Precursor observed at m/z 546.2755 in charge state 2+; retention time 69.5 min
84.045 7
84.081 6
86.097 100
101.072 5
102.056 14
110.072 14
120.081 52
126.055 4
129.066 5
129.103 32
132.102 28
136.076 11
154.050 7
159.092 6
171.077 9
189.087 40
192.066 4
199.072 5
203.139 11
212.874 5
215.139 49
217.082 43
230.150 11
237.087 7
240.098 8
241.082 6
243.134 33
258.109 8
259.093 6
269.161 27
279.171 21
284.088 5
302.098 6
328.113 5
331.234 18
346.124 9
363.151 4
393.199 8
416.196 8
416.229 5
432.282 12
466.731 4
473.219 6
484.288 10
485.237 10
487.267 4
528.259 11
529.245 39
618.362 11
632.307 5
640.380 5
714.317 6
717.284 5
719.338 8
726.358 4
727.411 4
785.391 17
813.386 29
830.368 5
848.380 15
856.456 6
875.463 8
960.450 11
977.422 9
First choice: SEEQWTKAL, 99%
Chemical formula: C48H74N12O17; Calculated mass: 1090.5295 Da; Intensity explained: 40%; Backbone bonds with an ion: 7 of 8; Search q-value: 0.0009; Source protein: Beclin-1 (BECN1, Q14457); Order taken from the database: S1-E2
Annotated peaks:
84.045 7 E-H2O immonium
84.081 6 K-NH3 immonium
86.097 100 L/I immonium
101.072 5 Q immonium
102.056 14 E immonium
110.072 14 none
120.081 52 none
126.055 4 none
129.066 5 none
129.103 32 none
132.102 28 y1
136.076 11 none
154.050 7 none
159.092 6 W immonium
171.077 9 none
189.087 40 a2
192.066 4 none
199.072 5 b2-H2O
203.139 11 y2
212.874 5 none
215.139 49 none
217.082 43 b2
230.150 11 none
237.087 7 none
240.098 8 none
241.082 6 none
243.134 33 none
258.109 8 none
259.093 6 none
269.161 27 none
279.171 21 none
284.088 5 none
302.098 6 none
328.113 5 b3-H2O
331.234 18 y3
346.124 9 b3
363.151 4 none
393.199 8 none
416.196 8 internal QWT
416.229 5 internal WTK
432.282 12 y4
466.731 4 none
473.219 6 none
484.288 10 none
485.237 10 none
487.267 4 internal WTKA
528.259 11 none
529.245 39 none
618.362 11 y5
632.307 5 none
640.380 5 none
714.317 6 none
717.284 5 none
719.338 8 none
726.358 4 none
727.411 4 none
785.391 17 none
813.386 29 none
830.368 5 none
848.380 15 none
856.456 6 none
875.463 8 y7
960.450 11 b8
977.422 9 none

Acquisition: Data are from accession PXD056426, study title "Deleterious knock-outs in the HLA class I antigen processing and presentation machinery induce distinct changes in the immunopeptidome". The origin of the sample is Homo sapiens. Sample details: strain: HAP1; material: cultured cells; extract: HLA class I immunopeptides (W6/32 immunoprecipitation). Digestion: none; peptides measured without protease treatment. MS/MS on Q Exactive HF, fragmentation by HCD.